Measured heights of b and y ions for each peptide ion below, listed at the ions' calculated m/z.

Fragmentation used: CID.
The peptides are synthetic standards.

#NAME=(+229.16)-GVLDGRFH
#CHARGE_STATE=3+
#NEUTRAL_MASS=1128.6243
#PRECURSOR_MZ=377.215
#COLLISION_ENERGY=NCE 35
| m/z (Th) | rel_int | label |
| :--- | :--- | :--- |
| 156.077 | 4 | y1+ |
| 230.127 | 2 | y3++ |
| 258.638 | 100 | y4++ |
| 303.145 | 1 | y2+ |
| 316.151 | 4 | y5++ |
| 386.260 | 8 | b2+ |
| 414.250 | 5 | b6++ |
| 487.785 | 7 | b7++ |
| 499.344 | 3 | b3+ |
| 516.268 | 3 | y4+ |
| 614.371 | 33 | b4+ |
| 631.295 | 5 | y5+ |

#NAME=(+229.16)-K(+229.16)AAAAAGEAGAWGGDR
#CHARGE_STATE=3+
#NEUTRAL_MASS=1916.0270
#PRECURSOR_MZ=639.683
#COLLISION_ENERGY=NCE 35
| m/z (Th) | rel_int | label |
| :--- | :--- | :--- |
| 294.218 | 9 | b1++ |
| 329.736 | 20 | b2++ |
| 331.156 | 1 | y6++ |
| 347.167 | 2 | y3+ |
| 365.255 | 47 | b3++ |
| 395.186 | 1 | y8++ |
| 400.773 | 79 | b4++ |
| 404.189 | 15 | y4+ |
| 436.292 | 100 | b5++ |
| 459.707 | 4 | y9++ |
| 471.810 | 81 | b6++ |
| 500.321 | 33 | b7++ |
| 523.736 | 1 | y11++ |
| 559.255 | 2 | y12++ |
| 564.843 | 84 | b8++ |
| 587.428 | 7 | b1+ |
| 590.268 | 25 | y5+ |
| 594.773 | 3 | y13++ |
| 600.361 | 67 | b9++ |
| 628.872 | 24 | b10++ |
| 630.292 | 2 | y14++ |
| 658.465 | 3 | b2+ |
| 661.305 | 10 | y6+ |
| 664.390 | 55 | b11++ |
| 665.810 | 10 | y15++ |
| 718.327 | 49 | y7+ |
| 729.502 | 9 | b3+ |
| 757.430 | 12 | b12++ |
| 785.941 | 7 | b13++ |
| 789.364 | 48 | y8+ |
| 800.539 | 8 | b4+ |
| 814.451 | 4 | b14++ |
| 871.577 | 42 | b5+ |
| 918.406 | 10 | y9+ |
| 942.614 | 6 | b6+ |
| 975.428 | 40 | y10+ |
| 999.635 | 5 | b7+ |
| 1046.465 | 21 | y11+ |
| 1117.502 | 14 | y12+ |
| 1128.678 | 4 | b8+ |
| 1188.539 | 9 | y13+ |
| 1199.715 | 2 | b9+ |
| 1256.736 | 1 | b10+ |
| 1259.576 | 4 | y14+ |
| 1327.773 | 2 | b11+ |
| 1330.613 | 4 | y15+ |

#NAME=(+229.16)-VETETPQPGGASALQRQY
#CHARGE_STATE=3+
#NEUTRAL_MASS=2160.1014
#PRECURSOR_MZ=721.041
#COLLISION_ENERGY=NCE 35
| m/z (Th) | rel_int | label |
| :--- | :--- | :--- |
| 310.140 | 3 | y2+ |
| 329.239 | 7 | b1+ |
| 433.230 | 1 | y7++ |
| 458.281 | 13 | b2+ |
| 466.241 | 12 | y3+ |
| 468.749 | 2 | y8++ |
| 497.259 | 2 | y9++ |
| 525.770 | 3 | y10++ |
| 559.329 | 10 | b3+ |
| 574.296 | 44 | y11++ |
| 594.299 | 16 | y4+ |
| 638.326 | 4 | y12++ |
| 686.852 | 38 | y13++ |
| 688.371 | 86 | b4+ |
| 737.376 | 100 | y14++ |
| 778.421 | 5 | y6+ |
| 789.419 | 49 | b5+ |
| 801.897 | 9 | y15++ |
| 852.421 | 12 | y16++ |
| 865.453 | 11 | y7+ |
| 886.472 | 1 | b6+ |
| 916.942 | 18 | y17++ |
| 926.492 | 30 | b16++ |
| 936.490 | 5 | y8+ |
| 990.521 | 19 | b17++ |
| 993.511 | 8 | y9+ |
| 1014.531 | 48 | b7+ |
| 1050.533 | 3 | y10+ |
| 1147.585 | 15 | y11+ |
| 1168.605 | 1 | b9+ |
| 1225.626 | 2 | b10+ |
| 1473.745 | 4 | y14+ |

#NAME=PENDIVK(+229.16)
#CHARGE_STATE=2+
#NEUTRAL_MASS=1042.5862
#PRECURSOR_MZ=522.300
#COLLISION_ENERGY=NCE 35
| m/z (Th) | rel_int | label |
| :--- | :--- | :--- |
| 227.103 | 11 | b2+ |
| 341.146 | 11 | b3+ |
| 376.276 | 62 | y1+ |
| 409.253 | 3 | y5++ |
| 456.173 | 34 | b4+ |
| 475.344 | 100 | y2+ |
| 569.257 | 34 | b5+ |
| 588.428 | 25 | y3+ |
| 668.325 | 17 | b6+ |
| 703.455 | 11 | y4+ |
| 817.498 | 27 | y5+ |
| 946.541 | 2 | y6+ |

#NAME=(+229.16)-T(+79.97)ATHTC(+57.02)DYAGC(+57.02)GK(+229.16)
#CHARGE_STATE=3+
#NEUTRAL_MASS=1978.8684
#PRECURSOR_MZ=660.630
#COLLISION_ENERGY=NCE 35
| m/z (Th) | rel_int | label |
| :--- | :--- | :--- |
| 297.168 | 2 | y3++ |
| 360.668 | 5 | b4++ |
| 376.276 | 22 | y1+ |
| 411.184 | 11 | b1+ |
| 433.297 | 48 | y2+ |
| 442.729 | 6 | y6++ |
| 482.221 | 13 | b2+ |
| 491.207 | 10 | b6++ |
| 500.242 | 8 | y7++ |
| 548.720 | 85 | b7++ |
| 580.257 | 8 | y8++ |
| 583.269 | 7 | b3+ |
| 593.328 | 39 | y3+ |
| 630.252 | 76 | b8++ |
| 650.349 | 100 | y4+ |
| 665.770 | 7 | b9++ |
| 694.281 | 26 | b10++ |
| 699.311 | 10 | y10++ |
| 720.328 | 15 | b4+ |
| 721.386 | 54 | y5+ |
| 749.834 | 4 | y11++ |
| 774.297 | 23 | b11++ |
| 785.353 | 11 | y12++ |
| 802.807 | 14 | b12++ |
| 821.376 | 2 | b5+ |
| 884.450 | 26 | y6+ |
| 981.406 | 1 | b6+ |
| 999.477 | 15 | y7+ |
| 1096.433 | 4 | b7+ |
| 1159.507 | 5 | y8+ |
| 1260.555 | 1 | y9+ |

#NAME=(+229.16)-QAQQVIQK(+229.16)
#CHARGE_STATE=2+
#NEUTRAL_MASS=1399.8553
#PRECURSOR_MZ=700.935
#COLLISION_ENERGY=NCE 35
| m/z (Th) | rel_int | label |
| :--- | :--- | :--- |
| 358.229 | 75 | b1+ |
| 358.747 | 8 | y4++ |
| 376.276 | 71 | y1+ |
| 429.266 | 33 | b2+ |
| 486.806 | 18 | y6++ |
| 504.334 | 80 | y2+ |
| 522.324 | 2 | y7++ |
| 557.324 | 57 | b3+ |
| 617.418 | 88 | y3+ |
| 685.383 | 69 | b4+ |
| 716.487 | 27 | y4+ |
| 784.451 | 88 | b5+ |
| 844.545 | 37 | y5+ |
| 897.536 | 61 | b6+ |
| 972.604 | 29 | y6+ |
| 1025.594 | 41 | b7+ |
| 1043.641 | 100 | y7+ |

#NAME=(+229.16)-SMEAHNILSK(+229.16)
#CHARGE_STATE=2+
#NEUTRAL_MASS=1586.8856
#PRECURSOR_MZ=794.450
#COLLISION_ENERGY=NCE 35
| m/z (Th) | rel_int | label |
| :--- | :--- | :--- |
| 317.202 | 4 | b1+ |
| 376.276 | 25 | y1+ |
| 393.194 | 2 | b5++ |
| 402.263 | 4 | y5++ |
| 448.243 | 11 | b2+ |
| 450.216 | 4 | b6++ |
| 463.308 | 21 | y2+ |
| 470.793 | 2 | y6++ |
| 506.758 | 1 | b7++ |
| 563.300 | 3 | b8++ |
| 570.832 | 6 | y8++ |
| 576.392 | 38 | y3+ |
| 577.285 | 48 | b3+ |
| 606.816 | 5 | b9++ |
| 636.353 | 15 | y9++ |
| 648.322 | 27 | b4+ |
| 689.476 | 19 | y4+ |
| 785.381 | 100 | b5+ |
| 803.519 | 17 | y5+ |
| 899.424 | 24 | b6+ |
| 940.578 | 21 | y6+ |
| 1011.615 | 26 | y7+ |
| 1012.508 | 29 | b7+ |
| 1125.592 | 14 | b8+ |
| 1140.657 | 6 | y8+ |
| 1212.624 | 13 | b9+ |
| 1271.698 | 4 | y9+ |

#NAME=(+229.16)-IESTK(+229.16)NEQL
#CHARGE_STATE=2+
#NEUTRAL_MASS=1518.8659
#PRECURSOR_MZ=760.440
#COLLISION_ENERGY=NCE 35
| m/z (Th) | rel_int | label |
| :--- | :--- | :--- |
| 343.254 | 14 | b1+ |
| 472.297 | 24 | b2+ |
| 509.321 | 14 | b5++ |
| 559.329 | 6 | b3+ |
| 566.342 | 18 | b6++ |
| 630.864 | 100 | b7++ |
| 660.377 | 5 | b4+ |
| 694.893 | 71 | b8++ |
| 860.504 | 9 | y5+ |
| 961.552 | 8 | y6+ |
| 1017.634 | 3 | b5+ |
| 1048.584 | 30 | y7+ |
| 1131.677 | 3 | b6+ |
| 1177.626 | 30 | y8+ |
| 1260.720 | 3 | b7+ |

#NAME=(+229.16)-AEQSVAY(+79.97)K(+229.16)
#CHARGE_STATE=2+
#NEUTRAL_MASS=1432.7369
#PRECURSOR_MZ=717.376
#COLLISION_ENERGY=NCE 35
| m/z (Th) | rel_int | label |
| :--- | :--- | :--- |
| 301.207 | 27 | b1+ |
| 376.276 | 45 | y1+ |
| 395.209 | 1 | y4++ |
| 430.250 | 60 | b2+ |
| 438.725 | 1 | y5++ |
| 502.754 | 2 | y6++ |
| 558.308 | 47 | b3+ |
| 567.276 | 3 | y7++ |
| 619.305 | 33 | y2+ |
| 645.341 | 57 | b4+ |
| 690.343 | 100 | y3+ |
| 744.409 | 43 | b5+ |
| 789.411 | 41 | y4+ |
| 815.446 | 30 | b6+ |
| 876.443 | 54 | y5+ |
| 1004.502 | 1 | y6+ |
| 1058.476 | 24 | b7+ |
| 1133.544 | 10 | y7+ |

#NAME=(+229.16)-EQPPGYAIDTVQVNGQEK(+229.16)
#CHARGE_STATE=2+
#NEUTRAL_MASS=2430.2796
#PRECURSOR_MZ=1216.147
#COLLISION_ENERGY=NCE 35
| m/z (Th) | rel_int | label |
| :--- | :--- | :--- |
| 359.213 | 14 | b1+ |
| 376.276 | 19 | y1+ |
| 487.271 | 53 | b2+ |
| 505.318 | 15 | y2+ |
| 584.324 | 18 | b3+ |
| 616.346 | 5 | y9++ |
| 633.377 | 3 | y3+ |
| 673.859 | 8 | y10++ |
| 690.398 | 20 | y4+ |
| 730.401 | 1 | y11++ |
| 738.398 | 9 | b5+ |
| 804.441 | 52 | y5+ |
| 901.462 | 34 | b6+ |
| 903.510 | 30 | y6+ |
| 924.489 | 5 | y15++ |
| 972.499 | 79 | b7+ |
| 1031.568 | 45 | y7+ |
| 1037.044 | 5 | y17++ |
| 1085.583 | 32 | b8+ |
| 1130.637 | 16 | y8+ |
| 1200.610 | 56 | b9+ |
| 1231.684 | 100 | y9+ |
| 1301.657 | 10 | b10+ |
| 1346.711 | 42 | y10+ |
| 1400.726 | 15 | b11+ |
| 1459.795 | 15 | y11+ |
| 1528.785 | 16 | b12+ |
| 1530.833 | 31 | y12+ |
| 1627.853 | 17 | b13+ |
| 1693.896 | 8 | y13+ |
| 1741.896 | 11 | b14+ |
| 1750.917 | 11 | y14+ |
| 1798.917 | 2 | b15+ |
| 1847.970 | 16 | y15+ |
| 1926.976 | 4 | b16+ |
| 1945.023 | 54 | y16+ |

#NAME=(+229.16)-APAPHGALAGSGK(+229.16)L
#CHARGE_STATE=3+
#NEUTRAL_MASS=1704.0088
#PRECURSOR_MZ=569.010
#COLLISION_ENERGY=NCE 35
| m/z (Th) | rel_int | label |
| :--- | :--- | :--- |
| 301.207 | 2 | b1+ |
| 352.208 | 18 | b5++ |
| 381.240 | 41 | y6++ |
| 416.237 | 100 | b7++ |
| 469.297 | 11 | b3+ |
| 472.779 | 63 | b8++ |
| 473.300 | 45 | y8++ |
| 489.360 | 5 | y2+ |
| 501.811 | 2 | y9++ |
| 508.298 | 53 | b9++ |
| 536.809 | 35 | b10++ |
| 546.381 | 21 | y3+ |
| 580.325 | 12 | b11++ |
| 608.835 | 4 | b12++ |
| 618.867 | 2 | y11++ |
| 633.413 | 17 | y4+ |
| 690.435 | 65 | y5+ |
| 702.912 | 2 | y13++ |
| 703.409 | 7 | b5+ |
| 760.430 | 2 | b6+ |
| 761.472 | 39 | y6+ |
| 874.556 | 11 | y7+ |
| 945.593 | 3 | y8+ |
| 1002.615 | 5 | y9+ |

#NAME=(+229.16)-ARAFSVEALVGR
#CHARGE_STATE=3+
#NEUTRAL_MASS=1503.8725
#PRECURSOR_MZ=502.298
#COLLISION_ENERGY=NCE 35
| m/z (Th) | rel_int | label |
| :--- | :--- | :--- |
| 175.119 | 12 | y1+ |
| 229.158 | 12 | b2++ |
| 331.209 | 12 | y3+ |
| 381.727 | 12 | b5++ |
| 444.293 | 25 | y4+ |
| 495.782 | 25 | b7++ |
| 515.330 | 62 | y5+ |
| 531.301 | 88 | b8++ |
| 587.843 | 100 | b9++ |
| 637.377 | 38 | b10++ |
| 644.373 | 38 | y6+ |
| 665.888 | 25 | b11++ |
| 675.414 | 88 | b4+ |